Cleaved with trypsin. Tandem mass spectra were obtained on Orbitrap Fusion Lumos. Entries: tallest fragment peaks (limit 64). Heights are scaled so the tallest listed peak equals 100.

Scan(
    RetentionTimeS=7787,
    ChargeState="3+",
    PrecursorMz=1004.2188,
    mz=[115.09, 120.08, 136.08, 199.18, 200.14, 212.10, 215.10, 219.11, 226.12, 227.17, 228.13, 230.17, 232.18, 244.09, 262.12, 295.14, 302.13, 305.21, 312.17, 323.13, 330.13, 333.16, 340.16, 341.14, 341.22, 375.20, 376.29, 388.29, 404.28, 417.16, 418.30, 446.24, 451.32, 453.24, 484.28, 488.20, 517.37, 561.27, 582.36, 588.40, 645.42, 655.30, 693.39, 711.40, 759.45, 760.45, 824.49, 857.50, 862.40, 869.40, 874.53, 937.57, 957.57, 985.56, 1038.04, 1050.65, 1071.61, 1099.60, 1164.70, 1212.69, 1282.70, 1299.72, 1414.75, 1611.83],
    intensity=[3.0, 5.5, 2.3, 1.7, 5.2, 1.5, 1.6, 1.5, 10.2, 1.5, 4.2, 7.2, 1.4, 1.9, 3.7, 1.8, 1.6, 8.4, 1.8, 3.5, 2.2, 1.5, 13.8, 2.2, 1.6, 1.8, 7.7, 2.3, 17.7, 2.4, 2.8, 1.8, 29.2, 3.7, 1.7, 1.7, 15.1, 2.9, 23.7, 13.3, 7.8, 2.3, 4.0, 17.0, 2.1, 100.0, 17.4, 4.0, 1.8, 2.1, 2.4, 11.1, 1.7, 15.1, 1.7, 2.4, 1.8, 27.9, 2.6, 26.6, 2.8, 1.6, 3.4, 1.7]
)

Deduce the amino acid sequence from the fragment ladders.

For precursor m/z 1004.2188 and charge 3+: neutral mass 3009.635 Da.

y-ion series, C-terminus onward, starting at 19.018 (water plus a proton):
y1 451.32: +432.30 = K(+304.21)
y2 582.36: +131.04 = M
y3 711.40: +129.04 = E
y4 824.49: +113.09 = L/I
y5 937.57: +113.08 = L/I
y6 1050.65: +113.08 = L/I
y7 1164.70: +114.05 = N
From the final y ion to the whole peptide (MH+): 1845.94 = a gap, left open

b ladder from the N-terminus, baseline proton = 1.007:
b1 404.28: +403.27 = V with the terminal +304.21
b2 517.37: +113.09 = L/I
b3 588.40: +71.03 = A
b4 645.42: +57.02 = G
b5 760.45: +115.03 = D
b6 857.50: +97.05 = P
b7 985.56: +128.06 = Q
b8 1099.60: +114.04 = N
b9 1212.69: +113.09 = L/I
b10 1299.72: +87.03 = S
b11 1414.75: +115.03 = D

Given the precursor mass, the b ion at 1414.75 and the y ion at 1164.70 break bonds that are 432.20 apart: a gap, left open

Combined: (tmtpro)-VLAGDPQNLSD{432.20}NLLLEMK(tmtpro). These steps give only the mass of each gap. L stands for leucine or isoleucine, which have the same mass.

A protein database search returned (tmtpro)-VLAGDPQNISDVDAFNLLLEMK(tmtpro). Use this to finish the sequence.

VDAF weighs 432.201, for the gap of 432.20.
Peptide mass: 3009.634 Da (calculated).

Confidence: 99%
Labelled peaks: b5 = 760.45; y1 = 451.32; b8 = 1099.60; b9 = 1212.69; y2 = 582.36; b1 = 404.28; y4 = 824.49; y3 = 711.40; b2 = 517.37; b7 = 985.56; internal-PQN = 340.16; b3 = 588.40; y5 = 937.57; internal-PQ = 226.12; cleaved tag = 305.21; b4 = 645.42; a1 = 376.29; F immonium = 120.08; internal-NI-CO = 200.14; internal-NI = 228.13; y3-H2O = 693.39; b6 = 857.50; internal-FN = 262.12; internal-PQNI = 453.24; b11 = 1414.75; b10-NH3 = 1282.70; y7 = 1164.70; internal-SDVD = 417.16; y6 = 1050.65; internal-PQNISD = 655.30; internal-DPQ = 341.14; internal-DVD = 330.13; internal-AGD = 244.09; internal-FNL = 375.20; internal-AFNL = 446.24; a8 = 1071.61; b13-NH3 = 1611.83; a7 = 957.57; internal-LL-CO = 199.18; internal-DV = 215.10; internal-SDV = 302.13; b10 = 1299.72; internal-NLL = 341.22; internal-AFN = 333.16; internal-AF = 219.11; internal-LL = 227.17